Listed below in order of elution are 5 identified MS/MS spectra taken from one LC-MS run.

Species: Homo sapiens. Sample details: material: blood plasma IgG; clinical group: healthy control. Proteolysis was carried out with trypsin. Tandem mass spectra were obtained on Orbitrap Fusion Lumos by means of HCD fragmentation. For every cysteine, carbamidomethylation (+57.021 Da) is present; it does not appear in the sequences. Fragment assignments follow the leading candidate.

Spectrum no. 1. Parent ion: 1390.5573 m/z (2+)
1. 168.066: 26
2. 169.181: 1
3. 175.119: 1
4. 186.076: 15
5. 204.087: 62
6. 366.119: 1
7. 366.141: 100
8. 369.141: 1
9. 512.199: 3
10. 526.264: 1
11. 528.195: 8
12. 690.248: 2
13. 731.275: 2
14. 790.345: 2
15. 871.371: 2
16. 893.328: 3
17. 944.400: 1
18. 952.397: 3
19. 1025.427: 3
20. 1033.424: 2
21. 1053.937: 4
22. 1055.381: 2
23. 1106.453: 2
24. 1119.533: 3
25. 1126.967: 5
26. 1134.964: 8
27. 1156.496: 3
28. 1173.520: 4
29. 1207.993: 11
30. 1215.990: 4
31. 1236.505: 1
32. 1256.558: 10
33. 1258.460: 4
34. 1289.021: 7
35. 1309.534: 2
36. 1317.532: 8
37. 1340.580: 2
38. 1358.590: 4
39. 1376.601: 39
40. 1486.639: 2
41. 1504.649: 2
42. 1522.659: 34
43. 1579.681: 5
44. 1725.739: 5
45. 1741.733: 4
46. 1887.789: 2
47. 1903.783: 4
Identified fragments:
175.119	y(1) +R
526.264	y(4) +STY
369.141	b(3)-18
168.066	HexNAc-2H2O
186.076	HexNAc-H2O
204.087	HexNAc
366.141	HexHexNAc
512.199	HexHexNAcFuc
528.195	Hex2HexNAc
790.345	Y2(2+)
871.371	Y3(2+)
952.397	Y4(2+)
1033.424	Y5(2+)
1173.520	Y0
1376.601	Y1
1522.659	Y1+Fuc
1579.681	Y2
1725.739	Y2+Fuc
1741.733	Y3
1903.783	Y4
Proposed peptides:
#1 EEQFN[Glycan:HexNAc4Hex4Fuc1]STYR (prob. 0.90)
Formula: C112H174N18O63
Error: +1.3 ppm
Backbone bonds with an ion: 2 of 8
Stretches of unproven order: E1-N5, S6-Y8

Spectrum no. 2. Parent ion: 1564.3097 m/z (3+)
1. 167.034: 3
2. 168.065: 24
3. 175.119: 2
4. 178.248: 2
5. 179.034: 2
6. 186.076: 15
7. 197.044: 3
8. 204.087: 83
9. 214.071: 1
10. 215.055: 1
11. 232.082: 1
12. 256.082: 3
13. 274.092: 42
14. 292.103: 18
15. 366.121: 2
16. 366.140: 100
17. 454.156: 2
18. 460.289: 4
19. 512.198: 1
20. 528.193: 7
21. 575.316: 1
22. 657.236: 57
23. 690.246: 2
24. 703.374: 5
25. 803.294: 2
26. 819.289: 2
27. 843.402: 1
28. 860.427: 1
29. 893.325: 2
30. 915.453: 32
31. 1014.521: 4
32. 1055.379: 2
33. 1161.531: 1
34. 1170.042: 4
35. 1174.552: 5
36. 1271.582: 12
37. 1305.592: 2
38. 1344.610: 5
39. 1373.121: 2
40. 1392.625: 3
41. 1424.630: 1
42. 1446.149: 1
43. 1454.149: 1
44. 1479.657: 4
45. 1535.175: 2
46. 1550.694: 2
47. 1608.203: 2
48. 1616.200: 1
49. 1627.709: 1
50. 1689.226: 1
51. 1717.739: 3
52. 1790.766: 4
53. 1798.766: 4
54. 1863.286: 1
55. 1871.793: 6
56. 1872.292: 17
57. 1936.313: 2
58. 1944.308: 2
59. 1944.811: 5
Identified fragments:
175.119	y(1) +R
460.289	y(4) +TAI
575.316	y(5) +D
703.374	y(6) +Q
915.453	y(8) +PD
1014.521	y(9) +V
1174.552	y(10) +C
1305.592	y(11) +M
1392.625	y(12) +S
1479.657	y(13) +S
1550.694	y(14) +A
860.427	b(8)
1424.630	b(13)
843.402	b(8)-17
168.065	HexNAc-2H2O
186.076	HexNAc-H2O
204.087	HexNAc
274.092	NeuAc-H2O
292.103	NeuAc
366.140	HexHexNAc
512.198	HexHexNAcFuc
528.193	Hex2HexNAc
657.236	HexHexNAcNeuAc
1170.042	Y0(2+)
1271.582	Y1(2+)
1344.610	Y1+Fuc(2+)
1373.121	Y2(2+)
1446.149	Y2+Fuc(2+)
1454.149	Y3(2+)
1535.175	Y4(2+)
1616.200	Y5(2+)
Proposed peptides:
#1 GLTFQQN[Glycan:HexNAc4Hex5Fuc1NeuAc2]ASSMCVPDQDTAIR picked at isotope +1 (prob. 0.90)
Formula: C186H301N35O100S2
Backbone bonds with an ion: 11 of 20
Stretches of unproven order: G1-N7, P14-D15, T18-I20

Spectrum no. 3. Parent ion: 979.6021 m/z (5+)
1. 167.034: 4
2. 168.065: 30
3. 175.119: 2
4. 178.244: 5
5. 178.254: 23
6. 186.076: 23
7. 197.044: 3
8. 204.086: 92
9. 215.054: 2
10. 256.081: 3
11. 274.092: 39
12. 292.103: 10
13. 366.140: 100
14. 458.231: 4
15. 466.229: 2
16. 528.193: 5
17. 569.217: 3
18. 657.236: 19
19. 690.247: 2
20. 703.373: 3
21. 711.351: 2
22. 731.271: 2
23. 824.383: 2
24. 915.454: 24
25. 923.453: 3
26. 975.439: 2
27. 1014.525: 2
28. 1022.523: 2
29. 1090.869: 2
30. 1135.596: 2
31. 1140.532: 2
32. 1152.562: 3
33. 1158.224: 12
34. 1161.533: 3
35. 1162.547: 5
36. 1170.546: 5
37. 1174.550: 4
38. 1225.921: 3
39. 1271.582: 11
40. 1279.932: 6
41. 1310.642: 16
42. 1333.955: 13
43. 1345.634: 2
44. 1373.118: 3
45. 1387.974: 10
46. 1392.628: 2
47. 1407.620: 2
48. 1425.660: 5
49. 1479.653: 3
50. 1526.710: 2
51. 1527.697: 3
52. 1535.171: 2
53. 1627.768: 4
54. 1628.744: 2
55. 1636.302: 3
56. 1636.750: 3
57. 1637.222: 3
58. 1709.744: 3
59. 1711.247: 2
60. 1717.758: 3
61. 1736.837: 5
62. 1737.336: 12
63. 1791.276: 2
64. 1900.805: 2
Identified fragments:
175.119	y(1) +R
703.373	y(6)
915.454	y(8) +PD
458.231	y(8)(2+)
1014.525	y(9) +V
1174.550	y(10) +C
1392.628	y(12) +SM
1479.653	y(13) +S
168.065	HexNAc-2H2O
186.076	HexNAc-H2O
204.086	HexNAc
274.092	NeuAc-H2O
292.103	NeuAc
366.140	HexHexNAc
528.193	Hex2HexNAc
657.236	HexHexNAcNeuAc
1271.582	Y1(2+)
1373.118	Y2(2+)
1535.171	Y4(2+)
Proposed peptides:
#1 GLTFQQN[Glycan:HexNAc5Hex5Fuc1NeuAc2]ASSMCVPDQDTAIR picked at isotope +1 (prob. 0.90)
Formula: C194H314N36O105S2
Backbone bonds with an ion: 7 of 20
Stretches of unproven order: G1-A8, S10-M11, P14-D15, Q16-I20

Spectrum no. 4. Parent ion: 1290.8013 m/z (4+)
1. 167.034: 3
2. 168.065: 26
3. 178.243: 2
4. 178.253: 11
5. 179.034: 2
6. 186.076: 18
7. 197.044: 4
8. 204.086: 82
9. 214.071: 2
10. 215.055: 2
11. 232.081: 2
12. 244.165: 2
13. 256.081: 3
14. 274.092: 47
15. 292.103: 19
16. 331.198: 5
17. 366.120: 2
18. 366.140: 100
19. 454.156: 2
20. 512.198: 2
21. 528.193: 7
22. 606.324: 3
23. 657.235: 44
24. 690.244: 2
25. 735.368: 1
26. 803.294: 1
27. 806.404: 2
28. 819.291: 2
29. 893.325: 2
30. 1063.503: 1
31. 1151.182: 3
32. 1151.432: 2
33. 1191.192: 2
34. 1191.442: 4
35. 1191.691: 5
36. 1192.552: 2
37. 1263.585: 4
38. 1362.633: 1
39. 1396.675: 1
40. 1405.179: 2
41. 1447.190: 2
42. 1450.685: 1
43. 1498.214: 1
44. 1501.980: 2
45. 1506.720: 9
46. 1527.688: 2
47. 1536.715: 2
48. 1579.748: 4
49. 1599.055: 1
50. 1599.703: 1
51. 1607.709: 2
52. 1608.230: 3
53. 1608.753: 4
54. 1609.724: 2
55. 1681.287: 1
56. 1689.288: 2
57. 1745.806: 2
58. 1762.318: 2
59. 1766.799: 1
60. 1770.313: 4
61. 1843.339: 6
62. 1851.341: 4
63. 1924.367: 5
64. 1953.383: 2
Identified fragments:
244.165	y(2) +PK
331.198	y(3) +S
606.324	y(5) +FQ
735.368	y(6) +E
806.404	y(7) +A
1063.503	y(9) +QE
1192.552	y(10) +E
1263.585	y(11) +A
1536.715	y(14) +SSV
1766.799	y(16) +TE
168.065	HexNAc-2H2O
186.076	HexNAc-H2O
204.086	HexNAc
274.092	NeuAc-H2O
292.103	NeuAc
366.140	HexHexNAc
512.198	HexHexNAcFuc
528.193	Hex2HexNAc
657.235	HexHexNAcNeuAc
1405.179	Y0(2+)
1506.720	Y1(2+)
1579.748	Y1+Fuc(2+)
1681.287	Y2+Fuc(2+)
1689.288	Y3(2+)
1770.313	Y4(2+)
1851.341	Y5(2+)
Proposed peptides:
#1 LPTQN[Glycan:HexNAc4Hex5Fuc1NeuAc2]ITFQTESSVAEQEAEFQSPK (prob. 0.90)
Formula: C212H335N37O110
Error: +0.1 ppm
Backbone bonds with an ion: 10 of 24
Stretches of unproven order: L1-Q9, T10-E11, S12-V14, Q17-E18, F21-Q22, P24-K25

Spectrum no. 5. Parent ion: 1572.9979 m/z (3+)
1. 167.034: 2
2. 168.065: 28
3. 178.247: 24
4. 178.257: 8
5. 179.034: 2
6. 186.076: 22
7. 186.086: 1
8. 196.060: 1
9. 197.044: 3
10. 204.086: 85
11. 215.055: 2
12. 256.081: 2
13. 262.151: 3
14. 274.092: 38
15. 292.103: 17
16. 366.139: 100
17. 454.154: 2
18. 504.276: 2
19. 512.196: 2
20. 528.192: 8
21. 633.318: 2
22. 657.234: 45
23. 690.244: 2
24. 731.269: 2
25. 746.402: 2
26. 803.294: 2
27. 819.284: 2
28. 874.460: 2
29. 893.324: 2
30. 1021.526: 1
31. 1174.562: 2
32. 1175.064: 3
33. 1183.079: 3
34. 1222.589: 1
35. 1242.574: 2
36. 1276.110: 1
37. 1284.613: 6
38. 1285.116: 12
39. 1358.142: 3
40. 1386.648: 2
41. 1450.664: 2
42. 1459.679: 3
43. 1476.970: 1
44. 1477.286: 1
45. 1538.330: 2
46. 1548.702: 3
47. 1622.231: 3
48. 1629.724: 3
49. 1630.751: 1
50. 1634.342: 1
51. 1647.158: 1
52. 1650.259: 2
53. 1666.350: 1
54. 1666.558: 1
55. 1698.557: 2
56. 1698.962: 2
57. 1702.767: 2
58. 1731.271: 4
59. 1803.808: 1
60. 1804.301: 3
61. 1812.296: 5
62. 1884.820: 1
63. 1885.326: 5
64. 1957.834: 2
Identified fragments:
262.151	y(2) +SR
504.276	y(4) +EI
633.318	y(5) +E
746.402	y(6) +L
874.460	y(7) +Q
1021.526	y(8) +F
1803.808	y(16)-17
168.065	HexNAc-2H2O
186.076	HexNAc-H2O
204.086	HexNAc
274.092	NeuAc-H2O
292.103	NeuAc
366.139	HexHexNAc
512.196	HexHexNAcFuc
528.192	Hex2HexNAc
657.234	HexHexNAcNeuAc
1183.079	Y0(2+)
1284.613	Y1(2+)
186.086	internal-NA
1285.116	Y1(2+) 13C
Proposed peptides:
#1 AALAAFNAQNN[Glycan:HexNAc4Hex5Fuc1NeuAc2]GSNFQLEEISR picked at isotope +1 (prob. 0.90)
Formula: C191H303N37O100
Backbone bonds with an ion: 6 of 21
Stretches of unproven order: A1-N14, E19-I20, S21-R22